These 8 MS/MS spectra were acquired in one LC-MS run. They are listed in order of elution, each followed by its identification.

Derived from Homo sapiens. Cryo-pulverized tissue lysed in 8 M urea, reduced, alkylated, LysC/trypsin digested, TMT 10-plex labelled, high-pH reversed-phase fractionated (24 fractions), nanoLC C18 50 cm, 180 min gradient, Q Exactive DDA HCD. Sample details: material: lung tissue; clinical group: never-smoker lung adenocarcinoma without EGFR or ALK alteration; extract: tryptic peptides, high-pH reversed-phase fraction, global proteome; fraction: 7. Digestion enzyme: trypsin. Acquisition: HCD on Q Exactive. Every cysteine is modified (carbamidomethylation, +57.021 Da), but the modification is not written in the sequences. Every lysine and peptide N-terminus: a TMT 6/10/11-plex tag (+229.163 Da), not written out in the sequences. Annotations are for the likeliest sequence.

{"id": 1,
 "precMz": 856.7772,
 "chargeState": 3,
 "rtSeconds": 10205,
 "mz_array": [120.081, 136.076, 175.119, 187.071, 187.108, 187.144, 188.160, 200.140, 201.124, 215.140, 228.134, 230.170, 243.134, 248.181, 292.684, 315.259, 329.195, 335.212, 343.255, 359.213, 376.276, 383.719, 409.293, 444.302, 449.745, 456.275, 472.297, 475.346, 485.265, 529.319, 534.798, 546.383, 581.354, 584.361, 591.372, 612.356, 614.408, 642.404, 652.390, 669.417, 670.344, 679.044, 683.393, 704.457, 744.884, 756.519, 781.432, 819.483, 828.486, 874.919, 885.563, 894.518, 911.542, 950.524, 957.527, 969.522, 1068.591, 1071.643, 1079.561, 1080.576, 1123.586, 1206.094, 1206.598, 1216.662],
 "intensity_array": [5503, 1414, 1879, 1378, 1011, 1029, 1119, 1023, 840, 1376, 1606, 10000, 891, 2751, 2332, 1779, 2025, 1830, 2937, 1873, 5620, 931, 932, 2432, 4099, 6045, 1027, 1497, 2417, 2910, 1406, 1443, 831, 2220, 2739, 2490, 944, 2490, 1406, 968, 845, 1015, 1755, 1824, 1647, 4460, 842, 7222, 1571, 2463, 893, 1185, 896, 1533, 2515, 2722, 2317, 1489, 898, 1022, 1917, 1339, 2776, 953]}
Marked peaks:
175.119  y1 +R
329.195  y3 +GP
669.417  y6 +ALR
335.212  y6^2
911.542  y8 +LE
456.275  y8^2
744.884  y15^2
874.919  y17^2 +ME
343.255  b1 +L
444.302  b2 +T
591.372  b3 +F
704.457  b4 +I
819.483  b5 +D
950.524  b6 +M
1079.561  b7 +E
581.354  y5-NH3
652.390  y6-NH3
781.432  y7-NH3
894.518  y8-NH3
1123.586  y11-NH3
315.259  a1
120.081  Imm-F
230.170  whole tag
Proposed sequence: LTFIDMEGSGFGGDLEALRGPR picked at isotope +1, probability 0.99
Chemical formula: C110[13C]4H180N29[15N]O35S
Matched intensity: 45%
Order taken from the database: G8-D14, L15-E16, A17-R19, G20-P21

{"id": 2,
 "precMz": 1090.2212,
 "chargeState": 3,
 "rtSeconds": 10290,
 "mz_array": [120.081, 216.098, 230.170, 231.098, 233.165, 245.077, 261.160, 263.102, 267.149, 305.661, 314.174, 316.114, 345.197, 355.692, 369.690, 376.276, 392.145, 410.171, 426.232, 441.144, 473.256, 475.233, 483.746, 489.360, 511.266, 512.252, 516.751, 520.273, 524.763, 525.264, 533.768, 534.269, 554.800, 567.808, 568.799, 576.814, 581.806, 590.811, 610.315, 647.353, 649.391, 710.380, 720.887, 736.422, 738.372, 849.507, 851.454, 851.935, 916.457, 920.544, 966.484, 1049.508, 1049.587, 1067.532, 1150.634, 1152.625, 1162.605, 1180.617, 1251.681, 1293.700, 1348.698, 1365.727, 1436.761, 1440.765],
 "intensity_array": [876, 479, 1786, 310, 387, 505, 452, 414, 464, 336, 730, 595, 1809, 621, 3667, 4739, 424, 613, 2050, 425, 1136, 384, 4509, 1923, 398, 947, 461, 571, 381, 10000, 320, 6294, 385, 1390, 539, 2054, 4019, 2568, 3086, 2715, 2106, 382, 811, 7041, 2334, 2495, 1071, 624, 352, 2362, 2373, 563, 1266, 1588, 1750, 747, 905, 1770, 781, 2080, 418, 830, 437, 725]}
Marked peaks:
376.276  y1 +K
489.360  y2 +I
649.391  y3 +C
736.422  y4 +S
849.507  y5 +I
920.544  y6 +A
1049.587  y7 +E
1150.634  y8 +T
1251.681  y9 +T
1365.727  y10 +N
1436.761  y11 +A
345.197  b1 +D
473.256  b2 +Q
610.315  b3 +H
305.661  b3^2
738.372  b4 +Q
369.690  b4^2
851.454  b5 +L
426.232  b5^2
966.484  b6 +D
483.746  b6^2
1067.532  b7 +T
534.269  b7^2
1180.617  b8 +I
590.811  b8^2
1293.700  b9 +L
647.353  b9^2
1440.765  b10 +F
720.887  b10^2
851.935  b12^2 +FD
916.457  b13^2 +E
1348.698  y10-NH3
475.233  b6-NH3^2
525.264  b7-H2O^2
1162.605  b8-H2O
581.806  b8-H2O^2
710.380  a4
1152.625  a8
216.098  internal NT
231.098  internal TE
233.165  internal LF-CO
245.077  internal DE
261.160  internal LF
263.102  internal FD
314.174  internal EAI
316.114  internal DEA
392.145  internal FDE
410.171  internal FFD
120.081  Imm-F
230.170  whole tag
Proposed sequence: DQHQLDTILFFDEANTTEAISCIK picked at isotope +1, probability 0.98
Chemical formula: C138[13C]8H229N33[15N]2O47S
Matched intensity: 91%
Order taken from the database: F11-D12

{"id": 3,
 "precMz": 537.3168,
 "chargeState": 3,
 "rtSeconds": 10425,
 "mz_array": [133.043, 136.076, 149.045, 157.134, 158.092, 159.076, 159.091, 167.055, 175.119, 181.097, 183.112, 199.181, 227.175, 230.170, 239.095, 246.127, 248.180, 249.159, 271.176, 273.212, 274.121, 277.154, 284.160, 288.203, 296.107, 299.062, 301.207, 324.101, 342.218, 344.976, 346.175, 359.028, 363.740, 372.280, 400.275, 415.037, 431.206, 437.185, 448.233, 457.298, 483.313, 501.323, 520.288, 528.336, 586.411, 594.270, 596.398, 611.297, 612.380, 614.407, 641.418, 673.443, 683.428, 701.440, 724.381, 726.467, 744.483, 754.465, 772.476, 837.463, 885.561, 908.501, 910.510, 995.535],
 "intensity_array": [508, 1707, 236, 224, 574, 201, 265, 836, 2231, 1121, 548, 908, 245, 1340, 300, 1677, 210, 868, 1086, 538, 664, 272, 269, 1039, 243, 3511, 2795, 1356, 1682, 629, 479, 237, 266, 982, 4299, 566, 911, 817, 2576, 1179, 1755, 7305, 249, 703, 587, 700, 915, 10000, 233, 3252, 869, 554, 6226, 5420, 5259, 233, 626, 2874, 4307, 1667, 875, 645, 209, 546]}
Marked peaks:
175.119  y1 +R
288.203  y2 +L
448.233  y3 +C
611.297  y4 +Y
724.381  y5 +I
837.463  y6 +L
908.501  y7 +A
995.535  y8 +S
301.207  b1 +A
400.275  b2 +V
501.323  b3 +T
614.407  b4 +L
701.440  b5 +S
772.476  b6 +A
885.561  b7 +L
158.092  y1-NH3
271.176  y2-NH3
431.206  y3-NH3
594.270  y4-NH3
483.313  b3-H2O
596.398  b4-H2O
683.428  b5-H2O
754.465  b6-H2O
273.212  a1
372.280  a2
586.411  a4
673.443  a5
744.483  a6
159.076  internal SA
199.181  internal LI-CO
227.175  internal LI
246.127  internal CL-CO
249.159  internal IY-CO
274.121  internal CL
277.154  internal IY
296.107  internal YC-CO
324.101  internal YC
437.185  internal IYC
133.043  Imm-C(cam)
136.076  Imm-Y
230.170  whole tag
Proposed sequence: AVTLSALIYCLR picked at isotope +1, probability 0.99
Chemical formula: C70[13C]4H126N17[15N]O19S
Matched intensity: 84%
Order taken from the database: none

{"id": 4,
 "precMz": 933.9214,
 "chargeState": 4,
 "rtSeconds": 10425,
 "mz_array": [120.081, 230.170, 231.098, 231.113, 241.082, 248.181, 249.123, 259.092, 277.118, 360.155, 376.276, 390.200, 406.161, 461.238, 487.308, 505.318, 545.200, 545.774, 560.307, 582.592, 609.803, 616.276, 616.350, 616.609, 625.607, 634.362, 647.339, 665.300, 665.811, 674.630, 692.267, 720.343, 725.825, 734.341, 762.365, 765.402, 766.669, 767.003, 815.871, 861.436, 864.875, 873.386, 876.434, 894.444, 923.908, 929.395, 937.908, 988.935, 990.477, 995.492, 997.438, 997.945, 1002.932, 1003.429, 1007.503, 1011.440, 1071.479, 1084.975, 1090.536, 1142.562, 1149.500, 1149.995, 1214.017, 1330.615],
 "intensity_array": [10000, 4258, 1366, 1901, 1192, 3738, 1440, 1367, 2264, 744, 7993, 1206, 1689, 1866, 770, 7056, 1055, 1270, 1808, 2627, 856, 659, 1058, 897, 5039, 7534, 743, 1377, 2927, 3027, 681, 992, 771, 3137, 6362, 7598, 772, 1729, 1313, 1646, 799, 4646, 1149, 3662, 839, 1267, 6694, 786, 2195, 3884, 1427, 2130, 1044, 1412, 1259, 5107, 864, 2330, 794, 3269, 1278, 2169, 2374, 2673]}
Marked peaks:
376.276  y1 +K
505.318  y2 +E
634.362  y3 +E
765.402  y4 +M
894.444  y5 +E
995.492  y6 +T
1142.562  y7 +F
390.200  b1 +C
461.238  b2 +A
560.307  b3 +V
647.339  b4 +S
762.365  b5 +D
861.436  b6 +V
990.477  b7 +E
487.308  y2-H2O
616.350  y3-H2O
876.434  y5-H2O
1330.615  b10-CH4SO
231.098  internal TE
231.113  internal FT-H2O
241.082  internal EE-H2O
249.123  internal FT
259.092  internal EE
277.118  internal EF
406.161  internal FEE
545.200  internal EHYD
120.081  Imm-F
230.170  whole tag
Proposed sequence: CAVSDVEM[Oxidation]QEHYDEFFEEVFTEMEEK picked at isotope +1, probability 0.98
Chemical formula: C157[13C]8H241N33[15N]2O57S3
Matched intensity: 56%
Order taken from the database: M8-V19

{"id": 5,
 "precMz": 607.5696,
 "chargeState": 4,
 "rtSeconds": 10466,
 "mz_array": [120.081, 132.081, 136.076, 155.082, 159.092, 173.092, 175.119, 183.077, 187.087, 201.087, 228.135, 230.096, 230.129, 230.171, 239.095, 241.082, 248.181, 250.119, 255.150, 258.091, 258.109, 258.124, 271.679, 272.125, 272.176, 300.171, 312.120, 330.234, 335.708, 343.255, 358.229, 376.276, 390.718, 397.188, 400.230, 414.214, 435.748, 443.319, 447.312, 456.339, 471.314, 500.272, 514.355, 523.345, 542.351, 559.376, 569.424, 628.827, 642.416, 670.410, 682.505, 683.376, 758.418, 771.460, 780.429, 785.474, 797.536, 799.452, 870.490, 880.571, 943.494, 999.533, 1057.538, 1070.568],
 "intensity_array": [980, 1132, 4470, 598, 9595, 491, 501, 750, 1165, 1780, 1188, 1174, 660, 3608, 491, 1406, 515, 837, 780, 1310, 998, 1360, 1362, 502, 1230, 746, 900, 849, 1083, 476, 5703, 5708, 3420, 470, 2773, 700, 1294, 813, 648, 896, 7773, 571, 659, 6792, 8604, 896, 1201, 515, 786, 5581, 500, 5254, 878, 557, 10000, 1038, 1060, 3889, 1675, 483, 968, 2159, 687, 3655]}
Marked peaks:
376.276  y1 +K
523.345  y2 +F
683.376  y3 +C
780.429  y4 +P
390.718  y4^2
943.494  y5 +Y
1057.538  y6 +N
358.229  b1 +Q
471.314  b2 +L
542.351  b3 +A
670.410  b4 +Q
799.452  b5 +E
870.490  b6 +A
999.533  b7 +E
1070.568  b8 +A
330.234  a1
443.319  a2
514.355  a3
642.416  a4
771.460  a5
173.092  internal EA-CO
183.077  internal EA-H2O
201.087  internal EA
228.135  internal LN
230.096  internal PC-CO
230.129  internal AW-CO
258.091  internal PC
258.109  internal QE
258.124  internal AW
272.125  internal AEA
272.176  internal WL-CO
300.171  internal WL
414.214  internal WLN
120.081  Imm-F
136.076  Imm-Y
159.092  Imm-W
230.171  whole tag
Proposed sequence: QLAQEAEAWLNYPCFK picked at isotope +1, probability 0.99
Chemical formula: C106[13C]8H170N24[15N]2O30S
Matched intensity: 81%
Order taken from the database: W9-L10

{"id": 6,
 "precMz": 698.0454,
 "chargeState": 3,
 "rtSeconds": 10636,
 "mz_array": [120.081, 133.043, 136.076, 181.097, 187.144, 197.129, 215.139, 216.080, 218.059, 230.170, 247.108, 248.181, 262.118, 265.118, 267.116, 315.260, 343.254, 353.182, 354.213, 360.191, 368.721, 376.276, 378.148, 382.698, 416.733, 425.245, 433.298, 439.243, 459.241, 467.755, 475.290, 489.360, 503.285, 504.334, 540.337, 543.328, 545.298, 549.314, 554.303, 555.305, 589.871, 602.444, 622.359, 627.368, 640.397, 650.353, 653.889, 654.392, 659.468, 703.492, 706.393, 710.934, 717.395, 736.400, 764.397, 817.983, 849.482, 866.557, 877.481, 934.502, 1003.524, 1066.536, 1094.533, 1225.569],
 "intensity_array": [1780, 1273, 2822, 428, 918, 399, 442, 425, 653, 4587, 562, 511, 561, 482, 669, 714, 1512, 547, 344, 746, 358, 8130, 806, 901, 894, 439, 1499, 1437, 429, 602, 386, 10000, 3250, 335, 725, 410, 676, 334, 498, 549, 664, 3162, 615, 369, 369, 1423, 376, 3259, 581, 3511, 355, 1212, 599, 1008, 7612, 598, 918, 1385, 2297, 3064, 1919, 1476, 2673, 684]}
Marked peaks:
376.276  y1 +K
489.360  y2 +L
602.444  y3 +I
703.492  y4 +T
866.557  y5 +Y
343.254  b1 +I
503.285  b2 +C
650.353  b3 +F
764.397  b4 +N
877.481  b5 +I
934.502  b6 +G
1094.533  b7 +C
1225.569  b8 +M
315.260  a1
475.290  a2
622.359  a3
736.400  a4
849.482  a5
1066.536  a7
187.144  internal TI-CO
197.129  internal TI-H2O
215.139  internal TI
218.059  internal GC
247.108  internal YT-H2O
262.118  internal FN
265.118  internal YT
120.081  Imm-F
133.043  Imm-C(cam)
136.076  Imm-Y
230.170  whole tag
Proposed sequence: ICFNIGCMYTILK picked at isotope +1, probability 0.99
Chemical formula: C89[13C]8H157N19[15N]2O23S3
Matched intensity: 73%
Order taken from the database: none

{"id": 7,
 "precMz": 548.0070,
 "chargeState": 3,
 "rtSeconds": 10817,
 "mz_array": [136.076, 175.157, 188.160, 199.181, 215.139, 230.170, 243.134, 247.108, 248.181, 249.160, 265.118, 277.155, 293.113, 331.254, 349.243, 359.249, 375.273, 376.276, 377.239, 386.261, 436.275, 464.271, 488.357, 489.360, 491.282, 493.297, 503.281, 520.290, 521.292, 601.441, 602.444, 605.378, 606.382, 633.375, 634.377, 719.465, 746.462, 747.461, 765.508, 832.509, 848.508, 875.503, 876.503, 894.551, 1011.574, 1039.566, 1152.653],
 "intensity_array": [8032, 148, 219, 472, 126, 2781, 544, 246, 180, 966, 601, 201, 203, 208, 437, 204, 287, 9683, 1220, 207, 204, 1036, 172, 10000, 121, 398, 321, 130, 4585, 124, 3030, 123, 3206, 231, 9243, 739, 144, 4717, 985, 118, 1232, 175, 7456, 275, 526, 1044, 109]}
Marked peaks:
376.276  y1 +K
489.360  y2 +I
602.444  y3 +L
765.508  y4 +Y
894.551  y5 +E
377.239  b1 +F
464.271  b2 +S
521.292  b3 +G
634.377  b4 +L
747.461  b5 +L
876.503  b6 +E
1039.566  b7 +Y
1152.653  b8 +L
359.249  y1-NH3
503.281  b3-H2O
349.243  a1
436.275  a2
493.297  a3
606.382  a4
719.465  a5
848.508  a6
1011.574  a7
215.139  internal LE-CO
243.134  internal LE
249.160  internal YL-CO
265.118  internal EY-CO
277.155  internal YL
293.113  internal EY
136.076  Imm-Y
230.170  whole tag
Proposed sequence: FSGLLEYLIK picked at isotope +1, probability 0.99
Chemical formula: C74[13C]8H131N13[15N]2O19
Matched intensity: 96%
Order taken from the database: none

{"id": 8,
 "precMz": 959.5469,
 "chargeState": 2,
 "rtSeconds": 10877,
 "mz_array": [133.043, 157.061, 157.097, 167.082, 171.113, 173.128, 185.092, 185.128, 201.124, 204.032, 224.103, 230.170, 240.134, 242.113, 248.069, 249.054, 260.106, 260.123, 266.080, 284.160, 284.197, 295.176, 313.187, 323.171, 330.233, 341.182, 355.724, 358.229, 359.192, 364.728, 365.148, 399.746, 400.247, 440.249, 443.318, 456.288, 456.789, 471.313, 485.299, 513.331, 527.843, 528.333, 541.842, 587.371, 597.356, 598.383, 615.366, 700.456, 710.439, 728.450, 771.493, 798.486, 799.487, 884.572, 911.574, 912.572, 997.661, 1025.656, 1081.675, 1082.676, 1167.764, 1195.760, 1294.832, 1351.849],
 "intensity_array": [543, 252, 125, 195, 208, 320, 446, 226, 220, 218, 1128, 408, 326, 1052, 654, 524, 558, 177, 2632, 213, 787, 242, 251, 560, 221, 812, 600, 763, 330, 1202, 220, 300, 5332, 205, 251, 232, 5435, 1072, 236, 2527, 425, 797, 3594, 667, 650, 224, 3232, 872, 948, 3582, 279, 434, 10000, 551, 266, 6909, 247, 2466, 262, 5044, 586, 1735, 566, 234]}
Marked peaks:
266.080  y2 +CS
365.148  y3 +V
358.229  b2 +GA
471.313  b3 +L
528.333  b4 +G
615.366  b5 +S
728.450  b6 +I
799.487  b7 +A
912.572  b8 +L
1025.656  b9 +L
1082.676  b10 +G
1195.760  b11 +L
1294.832  b12 +V
1351.849  b13 +G
248.069  y2-H2O
597.356  b5-H2O
710.439  b6-H2O
330.233  a2
443.318  a3
587.371  a5
700.456  a6
771.493  a7
884.572  a8
997.661  a9
1167.764  a11
157.097  internal VG
171.113  internal LG
173.128  internal SI-CO
185.128  internal AL
201.124  internal SI
242.113  internal GTT-H2O
260.106  internal VC
260.123  internal GTT
284.197  internal LLG
359.192  internal VGTT
133.043  Imm-C(cam)
230.170  whole tag
Proposed sequence: GALGSIALLGLVGTTVCS, probability 0.99
Chemical formula: C81[13C]4H149N20[15N]O26S
Matched intensity: 65%
Order taken from the database: G1-A2, C17-S18